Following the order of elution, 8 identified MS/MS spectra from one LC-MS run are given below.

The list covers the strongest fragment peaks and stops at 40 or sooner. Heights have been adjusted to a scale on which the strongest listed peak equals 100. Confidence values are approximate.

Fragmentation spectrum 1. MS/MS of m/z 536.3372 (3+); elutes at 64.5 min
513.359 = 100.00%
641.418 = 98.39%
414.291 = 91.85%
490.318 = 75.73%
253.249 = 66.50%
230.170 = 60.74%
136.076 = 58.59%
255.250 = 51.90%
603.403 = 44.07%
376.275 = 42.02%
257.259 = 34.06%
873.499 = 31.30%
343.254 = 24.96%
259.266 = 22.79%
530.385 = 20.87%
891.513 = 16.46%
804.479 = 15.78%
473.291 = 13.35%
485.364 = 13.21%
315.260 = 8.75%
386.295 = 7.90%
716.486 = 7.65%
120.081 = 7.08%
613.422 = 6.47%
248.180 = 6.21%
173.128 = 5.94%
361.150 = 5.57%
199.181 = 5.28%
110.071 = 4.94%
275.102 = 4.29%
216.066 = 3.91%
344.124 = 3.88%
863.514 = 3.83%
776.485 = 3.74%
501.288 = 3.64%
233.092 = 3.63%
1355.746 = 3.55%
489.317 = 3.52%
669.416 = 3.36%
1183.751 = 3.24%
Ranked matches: {"(tmt)-LAVQYSLLNK(tmt)": "99%"}
Molecular formula: C69[13C]8H129N15[15N]2O19
Theoretical neutral mass: 1605.9860 Da
Precursor mass error: +2.4 ppm
Ions assigned:
513.359 = 100.00% "b3"
641.418 = 98.39% "b4"
414.291 = 91.85% "b2"
490.318 = 75.73% "y2"
253.249 = 66.50% "none"
230.170 = 60.74% "cleaved tag"
136.076 = 58.59% "Y immonium"
255.250 = 51.90% "none"
603.403 = 44.07% "y3"
376.275 = 42.02% "y1"
257.259 = 34.06% "none"
873.499 = 31.30% "b6-H2O"
343.254 = 24.96% "b1"
259.266 = 22.79% "none"
530.385 = 20.87% "none"
891.513 = 16.46% "b6"
804.479 = 15.78% "b5"
473.291 = 13.35% "y2-NH3"
485.364 = 13.21% "a3"
315.260 = 8.75% "a1"
386.295 = 7.90% "a2"
716.486 = 7.65% "y4"
120.081 = 7.08% "none"
613.422 = 6.47% "a4"
248.180 = 6.21% "none"
173.128 = 5.94% "none"
361.150 = 5.57% "none"
199.181 = 5.28% "none"
110.071 = 4.94% "none"
275.102 = 4.29% "none"
216.066 = 3.91% "none"
344.124 = 3.88% "none"
863.514 = 3.83% "a6"
776.485 = 3.74% "a5"
501.288 = 3.64% "none"
233.092 = 3.63% "none"
1355.746 = 3.55% "none"
489.317 = 3.52% "none"
669.416 = 3.36% "none"
1183.751 = 3.24% "none"

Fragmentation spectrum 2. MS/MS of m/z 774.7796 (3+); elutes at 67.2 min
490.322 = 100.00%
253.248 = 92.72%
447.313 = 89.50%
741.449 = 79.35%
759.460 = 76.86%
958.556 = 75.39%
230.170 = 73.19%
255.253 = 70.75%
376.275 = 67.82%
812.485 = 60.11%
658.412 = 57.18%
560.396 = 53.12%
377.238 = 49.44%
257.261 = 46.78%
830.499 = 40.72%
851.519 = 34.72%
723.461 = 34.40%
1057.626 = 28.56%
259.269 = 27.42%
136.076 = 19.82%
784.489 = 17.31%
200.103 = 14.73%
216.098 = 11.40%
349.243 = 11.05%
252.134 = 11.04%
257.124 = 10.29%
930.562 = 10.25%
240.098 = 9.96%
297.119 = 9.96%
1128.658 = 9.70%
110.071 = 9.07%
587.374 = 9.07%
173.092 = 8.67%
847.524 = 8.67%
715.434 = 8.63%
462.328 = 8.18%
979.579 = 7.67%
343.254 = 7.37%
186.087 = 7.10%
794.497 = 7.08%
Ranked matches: {"(tmt)-FLPATAQVASQQGAYLAK(tmt)": "99%"}
Molecular formula: C101[13C]8H174N24[15N]2O29
Theoretical neutral mass: 2321.3149 Da
Precursor mass error: +0.9 ppm
Ions assigned:
490.322 = 100.00% "b2"
253.248 = 92.72% "none"
447.313 = 89.50% "y2"
741.449 = 79.35% "b5-H2O"
759.460 = 76.86% "b5"
958.556 = 75.39% "b7"
230.170 = 73.19% "cleaved tag"
255.253 = 70.75% "none"
376.275 = 67.82% "y1"
812.485 = 60.11% "b6-H2O"
658.412 = 57.18% "b4"
560.396 = 53.12% "y3"
377.238 = 49.44% "b1"
257.261 = 46.78% "none"
830.499 = 40.72% "b6"
851.519 = 34.72% "y6"
723.461 = 34.40% "y4"
1057.626 = 28.56% "b8"
259.269 = 27.42% "none"
136.076 = 19.82% "Y immonium"
784.489 = 17.31% "none"
200.103 = 14.73% "int(AQ)"
216.098 = 11.40% "int(SQ)"
349.243 = 11.05% "a1"
252.134 = 11.04% "none"
257.124 = 10.29% "int(QQ)"
930.562 = 10.25% "a7"
240.098 = 9.96% "none"
297.119 = 9.96% "none"
1128.658 = 9.70% "b9"
110.071 = 9.07% "none"
587.374 = 9.07% "b3"
173.092 = 8.67% "int(AT)"
847.524 = 8.67% "none"
715.434 = 8.63% "none"
462.328 = 8.18% "a2"
979.579 = 7.67% "y7"
343.254 = 7.37% "none"
186.087 = 7.10% "int(QG)"
794.497 = 7.08% "y5"

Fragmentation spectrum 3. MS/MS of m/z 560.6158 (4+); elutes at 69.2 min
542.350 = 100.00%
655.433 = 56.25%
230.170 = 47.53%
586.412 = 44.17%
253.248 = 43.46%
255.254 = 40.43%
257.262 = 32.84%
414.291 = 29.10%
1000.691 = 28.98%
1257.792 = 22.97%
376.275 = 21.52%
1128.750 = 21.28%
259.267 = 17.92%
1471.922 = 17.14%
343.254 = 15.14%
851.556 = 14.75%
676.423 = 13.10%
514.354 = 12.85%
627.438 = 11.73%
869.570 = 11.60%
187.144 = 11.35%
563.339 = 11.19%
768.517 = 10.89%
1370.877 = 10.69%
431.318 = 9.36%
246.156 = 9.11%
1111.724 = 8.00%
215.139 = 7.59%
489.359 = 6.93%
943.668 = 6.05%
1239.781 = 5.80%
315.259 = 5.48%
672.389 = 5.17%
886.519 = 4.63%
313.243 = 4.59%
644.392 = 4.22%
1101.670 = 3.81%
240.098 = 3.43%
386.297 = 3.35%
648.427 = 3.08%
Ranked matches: {"(tmt)-LAQLITLEQGK(tmt)PLK(tmt)": "99%"}
Molecular formula: C95[13C]12H186N21[15N]3O26
Theoretical neutral mass: 2238.4284 Da
Precursor mass error: +2.6 ppm
Ions assigned:
542.350 = 100.00% "b3"
655.433 = 56.25% "b4"
230.170 = 47.53% "cleaved tag"
586.412 = 44.17% "y3"
253.248 = 43.46% "none"
255.254 = 40.43% "none"
257.262 = 32.84% "none"
414.291 = 29.10% "b2"
1000.691 = 28.98% "y5"
1257.792 = 22.97% "y7"
376.275 = 21.52% "y1"
1128.750 = 21.28% "y6"
259.267 = 17.92% "none"
1471.922 = 17.14% "y9"
343.254 = 15.14% "b1"
851.556 = 14.75% "b6-H2O"
676.423 = 13.10% "none"
514.354 = 12.85% "a3"
627.438 = 11.73% "a4"
869.570 = 11.60% "b6"
187.144 = 11.35% "int(IT-CO)"
563.339 = 11.19% "none"
768.517 = 10.89% "b5"
1370.877 = 10.69% "y8"
431.318 = 9.36% "none"
246.156 = 9.11% "none"
1111.724 = 8.00% "y6-NH3"
215.139 = 7.59% "int(IT)"
489.359 = 6.93% "y2"
943.668 = 6.05% "y4"
1239.781 = 5.80% "y7-H2O"
315.259 = 5.48% "a1"
672.389 = 5.17% "int(EQGK(tmt))"
886.519 = 4.63% "none"
313.243 = 4.59% "none"
644.392 = 4.22% "none"
1101.670 = 3.81% "none"
240.098 = 3.43% "none"
386.297 = 3.35% "a2"
648.427 = 3.08% "none"

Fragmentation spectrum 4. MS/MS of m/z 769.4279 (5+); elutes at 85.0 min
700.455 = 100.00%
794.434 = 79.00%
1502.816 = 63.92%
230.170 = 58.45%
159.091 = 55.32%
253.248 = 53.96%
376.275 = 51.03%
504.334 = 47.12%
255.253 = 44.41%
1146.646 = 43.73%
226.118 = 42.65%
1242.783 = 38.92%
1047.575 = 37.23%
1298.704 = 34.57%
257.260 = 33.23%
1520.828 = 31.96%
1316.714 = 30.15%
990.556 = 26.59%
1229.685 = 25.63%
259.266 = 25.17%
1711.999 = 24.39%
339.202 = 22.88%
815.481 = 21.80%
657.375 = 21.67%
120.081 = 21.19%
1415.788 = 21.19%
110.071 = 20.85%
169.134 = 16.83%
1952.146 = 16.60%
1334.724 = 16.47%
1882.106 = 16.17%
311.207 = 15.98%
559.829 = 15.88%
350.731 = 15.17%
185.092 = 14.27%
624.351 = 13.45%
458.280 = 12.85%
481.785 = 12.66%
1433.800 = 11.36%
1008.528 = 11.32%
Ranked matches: {"(tmt)-IDQAHPVGVTSVSWAPSMAPGALVGSGLLDPVQK(tmt)": "90%"}
Molecular formula: C167[13C]8H282N42[15N]2O50S
Theoretical neutral mass: 3842.0806 Da
Precursor mass error: +5.8 ppm
Ions assigned:
700.455 = 100.00% "y4"
794.434 = 79.00% "b5"
1502.816 = 63.92% "b13-H2O"
230.170 = 58.45% "cleaved tag"
159.091 = 55.32% "W immonium"
253.248 = 53.96% "none"
376.275 = 51.03% "y1"
504.334 = 47.12% "y2"
255.253 = 44.41% "none"
1146.646 = 43.73% "b9"
226.118 = 42.65% "int(APG)"
1242.783 = 38.92% "none"
1047.575 = 37.23% "b8"
1298.704 = 34.57% "y24++"
257.260 = 33.23% "none"
1520.828 = 31.96% "b13"
1316.714 = 30.15% "b11-H2O"
990.556 = 26.59% "b7"
1229.685 = 25.63% "b10-H2O"
259.266 = 25.17% "none"
1711.999 = 24.39% "none"
339.202 = 22.88% "int(PGAL)"
815.481 = 21.80% "y5"
657.375 = 21.67% "b4"
120.081 = 21.19% "none"
1415.788 = 21.19% "b12-H2O"
110.071 = 20.85% "H immonium"
169.134 = 16.83% "none"
1952.146 = 16.60% "none"
1334.724 = 16.47% "b11"
1882.106 = 16.17% "none"
311.207 = 15.98% "none"
559.829 = 15.88% "none"
350.731 = 15.17% "y4++"
185.092 = 14.27% "int(PS)"
624.351 = 13.45% "b10++"
458.280 = 12.85% "b2"
481.785 = 12.66% "none"
1433.800 = 11.36% "b12"
1008.528 = 11.32% "none"

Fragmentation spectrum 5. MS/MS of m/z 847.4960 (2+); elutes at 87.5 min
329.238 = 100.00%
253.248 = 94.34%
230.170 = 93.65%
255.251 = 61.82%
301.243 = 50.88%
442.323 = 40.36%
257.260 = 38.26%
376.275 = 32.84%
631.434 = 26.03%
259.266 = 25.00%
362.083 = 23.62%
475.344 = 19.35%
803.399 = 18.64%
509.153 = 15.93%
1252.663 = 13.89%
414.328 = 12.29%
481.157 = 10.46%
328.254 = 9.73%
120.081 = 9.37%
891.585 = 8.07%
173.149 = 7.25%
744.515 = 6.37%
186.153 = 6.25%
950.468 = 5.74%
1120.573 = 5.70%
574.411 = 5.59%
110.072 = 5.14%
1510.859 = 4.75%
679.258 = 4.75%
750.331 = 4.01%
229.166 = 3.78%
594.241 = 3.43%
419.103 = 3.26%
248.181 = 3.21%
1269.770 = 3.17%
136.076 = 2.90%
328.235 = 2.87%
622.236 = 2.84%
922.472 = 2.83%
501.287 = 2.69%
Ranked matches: {"[+229.1629]-VIPC[+45.9877]DFIGVVK[+229.1629]": "90%"}
Ions assigned:
329.238 = 100.00% "b1"
253.248 = 94.34% "none"
230.170 = 93.65% "cleaved tag"
255.251 = 61.82% "none"
301.243 = 50.88% "a1"
442.323 = 40.36% "b2"
257.260 = 38.26% "none"
376.275 = 32.84% "y1"
631.434 = 26.03% "y4"
259.266 = 25.00% "none"
362.083 = 23.62% "int(PC[+45.9877]D)"
475.344 = 19.35% "y2"
803.399 = 18.64% "b5"
509.153 = 15.93% "int(PC[+45.9877]DF)"
1252.663 = 13.89% "y9"
414.328 = 12.29% "a2"
481.157 = 10.46% "none"
328.254 = 9.73% "none"
120.081 = 9.37% "F immonium"
891.585 = 8.07% "y6"
173.149 = 7.25% "none"
744.515 = 6.37% "y5"
186.153 = 6.25% "none"
950.468 = 5.74% "b6"
1120.573 = 5.70% "b8"
574.411 = 5.59% "y3"
110.072 = 5.14% "none"
1510.859 = 4.75% "none"
679.258 = 4.75% "int(PC[+45.9877]DFIG)"
750.331 = 4.01% "none"
229.166 = 3.78% "none"
594.241 = 3.43% "none"
419.103 = 3.26% "none"
248.181 = 3.21% "none"
1269.770 = 3.17% "none"
136.076 = 2.90% "none"
328.235 = 2.87% "none"
622.236 = 2.84% "int(PC[+45.9877]DFI)"
922.472 = 2.83% "a6"
501.287 = 2.69% "none"

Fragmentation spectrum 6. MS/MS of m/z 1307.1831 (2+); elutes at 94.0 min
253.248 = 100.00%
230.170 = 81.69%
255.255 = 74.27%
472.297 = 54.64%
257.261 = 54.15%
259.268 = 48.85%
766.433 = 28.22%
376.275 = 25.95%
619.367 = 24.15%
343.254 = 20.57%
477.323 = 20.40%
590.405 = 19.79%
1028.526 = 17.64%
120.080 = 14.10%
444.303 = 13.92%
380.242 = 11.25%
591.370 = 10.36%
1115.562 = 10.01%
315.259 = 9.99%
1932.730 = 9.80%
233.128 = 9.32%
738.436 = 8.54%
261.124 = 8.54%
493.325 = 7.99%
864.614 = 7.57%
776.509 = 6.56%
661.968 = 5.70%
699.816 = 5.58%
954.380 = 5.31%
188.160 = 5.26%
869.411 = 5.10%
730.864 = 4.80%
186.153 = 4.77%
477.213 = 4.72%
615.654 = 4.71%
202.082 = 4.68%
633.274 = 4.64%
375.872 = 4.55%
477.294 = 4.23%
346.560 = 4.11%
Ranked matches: {"(tmt)-LEFFFDSNPYFSNSVLTK(tmt)": "99%"}
Molecular formula: C119[13C]8H183N23[15N]2O34
Theoretical neutral mass: 2612.3568 Da
Precursor mass error: -2.0 ppm
Ions assigned:
253.248 = 100.00% "none"
230.170 = 81.69% "cleaved tag"
255.255 = 74.27% "none"
472.297 = 54.64% "b2"
257.261 = 54.15% "none"
259.268 = 48.85% "none"
766.433 = 28.22% "b4"
376.275 = 25.95% "y1"
619.367 = 24.15% "b3"
343.254 = 20.57% "b1"
477.323 = 20.40% "y2"
590.405 = 19.79% "y3"
1028.526 = 17.64% "b6"
120.080 = 14.10% "F immonium"
444.303 = 13.92% "a2"
380.242 = 11.25% "none"
591.370 = 10.36% "a3"
1115.562 = 10.01% "b7"
315.259 = 9.99% "a1"
1932.730 = 9.80% "none"
233.128 = 9.32% "none"
738.436 = 8.54% "a4"
261.124 = 8.54% "none"
493.325 = 7.99% "none"
864.614 = 7.57% "none"
776.509 = 6.56% "y5"
661.968 = 5.70% "none"
699.816 = 5.58% "none"
954.380 = 5.31% "none"
188.160 = 5.26% "none"
869.411 = 5.10% "none"
730.864 = 4.80% "none"
186.153 = 4.77% "none"
477.213 = 4.72% "none"
615.654 = 4.71% "none"
202.082 = 4.68% "none"
633.274 = 4.64% "none"
375.872 = 4.55% "none"
477.294 = 4.23% "none"
346.560 = 4.11% "none"

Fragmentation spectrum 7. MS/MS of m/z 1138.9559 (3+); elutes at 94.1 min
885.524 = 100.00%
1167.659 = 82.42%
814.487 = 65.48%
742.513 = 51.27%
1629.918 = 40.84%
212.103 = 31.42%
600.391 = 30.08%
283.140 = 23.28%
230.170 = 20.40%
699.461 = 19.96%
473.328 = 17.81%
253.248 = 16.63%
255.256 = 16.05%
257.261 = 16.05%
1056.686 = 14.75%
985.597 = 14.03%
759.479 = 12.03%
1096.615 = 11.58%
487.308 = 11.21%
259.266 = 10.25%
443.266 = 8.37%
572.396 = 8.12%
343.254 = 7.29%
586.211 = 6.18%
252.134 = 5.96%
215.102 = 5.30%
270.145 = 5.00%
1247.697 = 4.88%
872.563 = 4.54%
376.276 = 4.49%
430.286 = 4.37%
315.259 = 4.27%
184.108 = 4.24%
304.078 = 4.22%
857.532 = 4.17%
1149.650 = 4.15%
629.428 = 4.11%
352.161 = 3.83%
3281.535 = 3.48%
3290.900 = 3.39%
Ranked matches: {"[+229.1629]-ISGIVDAPNAC[+45.9877]ATLAIPTAIFDQDIRPK[+229.1629]": "90%"}
Ions assigned:
885.524 = 100.00% "b7"
1167.659 = 82.42% "b10"
814.487 = 65.48% "b6"
742.513 = 51.27% "y4"
1629.918 = 40.84% "y12"
212.103 = 31.42% "int(PN)"
600.391 = 30.08% "b4"
283.140 = 23.28% "int(APN)"
230.170 = 20.40% "cleaved tag"
699.461 = 19.96% "b5"
473.328 = 17.81% "y2"
253.248 = 16.63% "none"
255.256 = 16.05% "none"
257.261 = 16.05% "none"
1056.686 = 14.75% "none"
985.597 = 14.03% "y6"
759.479 = 12.03% "none"
1096.615 = 11.58% "b9"
487.308 = 11.21% "b3"
259.266 = 10.25% "none"
443.266 = 8.37% "none"
572.396 = 8.12% "a4"
343.254 = 7.29% "b1"
586.211 = 6.18% "none"
252.134 = 5.96% "int(PTA-H2O)"
215.102 = 5.30% "int(VD)"
270.145 = 5.00% "int(PTA)"
1247.697 = 4.88% "y8"
872.563 = 4.54% "none"
376.276 = 4.49% "y1"
430.286 = 4.37% "b2"
315.259 = 4.27% "a1"
184.108 = 4.24% "int(PN-CO)"
304.078 = 4.22% "none"
857.532 = 4.17% "y5"
1149.650 = 4.15% "b10-H2O"
629.428 = 4.11% "y3"
352.161 = 3.83% "none"
3281.535 = 3.48% "none"
3290.900 = 3.39% "none"

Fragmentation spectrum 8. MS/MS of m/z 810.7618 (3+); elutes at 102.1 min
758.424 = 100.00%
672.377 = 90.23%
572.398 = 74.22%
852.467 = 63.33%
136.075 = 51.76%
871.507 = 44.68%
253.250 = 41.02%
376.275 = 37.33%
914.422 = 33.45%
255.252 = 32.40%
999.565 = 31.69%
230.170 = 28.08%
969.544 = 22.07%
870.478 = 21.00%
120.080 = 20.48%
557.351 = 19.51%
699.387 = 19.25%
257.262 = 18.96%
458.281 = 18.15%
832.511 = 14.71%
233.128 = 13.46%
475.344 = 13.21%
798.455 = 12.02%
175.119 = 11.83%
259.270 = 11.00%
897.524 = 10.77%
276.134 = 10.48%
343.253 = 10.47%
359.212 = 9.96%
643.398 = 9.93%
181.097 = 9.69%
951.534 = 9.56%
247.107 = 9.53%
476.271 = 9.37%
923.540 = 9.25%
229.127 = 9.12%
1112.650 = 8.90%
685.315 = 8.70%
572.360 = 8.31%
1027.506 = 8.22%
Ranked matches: {"[+229.1629]-EVVDPTVYTGLLGTAFTC[+45.9877]LR": "90%"}
Ions assigned:
758.424 = 100.00% "none"
672.377 = 90.23% "b4"
572.398 = 74.22% "none"
852.467 = 63.33% "b6-H2O"
136.075 = 51.76% "Y immonium"
871.507 = 44.68% "none"
253.250 = 41.02% "none"
376.275 = 37.33% "none"
914.422 = 33.45% "y8"
255.252 = 32.40% "none"
999.565 = 31.69% "none"
230.170 = 28.08% "cleaved tag"
969.544 = 22.07% "b7"
870.478 = 21.00% "b6"
120.080 = 20.48% "F immonium"
557.351 = 19.51% "b3"
699.387 = 19.25% "none"
257.262 = 18.96% "none"
458.281 = 18.15% "b2"
832.511 = 14.71% "none"
233.128 = 13.46% "none"
475.344 = 13.21% "none"
798.455 = 12.02% "none"
175.119 = 11.83% "y1"
259.270 = 11.00% "none"
897.524 = 10.77% "none"
276.134 = 10.48% "none"
343.253 = 10.47% "none"
359.212 = 9.96% "b1"
643.398 = 9.93% "none"
181.097 = 9.69% "none"
951.534 = 9.56% "b7-H2O"
247.107 = 9.53% "none"
476.271 = 9.37% "none"
923.540 = 9.25% "none"
229.127 = 9.12% "none"
1112.650 = 8.90% "none"
685.315 = 8.70% "y5"
572.360 = 8.31% "none"
1027.506 = 8.22% "y9"
Likely also present: (tmt)-ITQADIQLLLFQETAQYLSPYPVK(tmt)/4 at m/z 810.21, with y1 376.275, y2 475.344, b3 572.360, y3 572.398, b4 643.398, b5 758.424, y5 832.511, b6 871.507, b7 999.565, b8 1112.650

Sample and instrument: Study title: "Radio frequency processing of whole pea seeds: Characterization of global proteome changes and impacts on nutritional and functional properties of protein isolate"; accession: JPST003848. The specimen is from Lathyrus oleraceus subsp. oleraceus. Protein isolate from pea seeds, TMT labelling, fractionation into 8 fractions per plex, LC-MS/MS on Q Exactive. Experimental condition: material: seed protein isolate. The proteins were cleaved with trypsin. Data were collected on Q Exactive.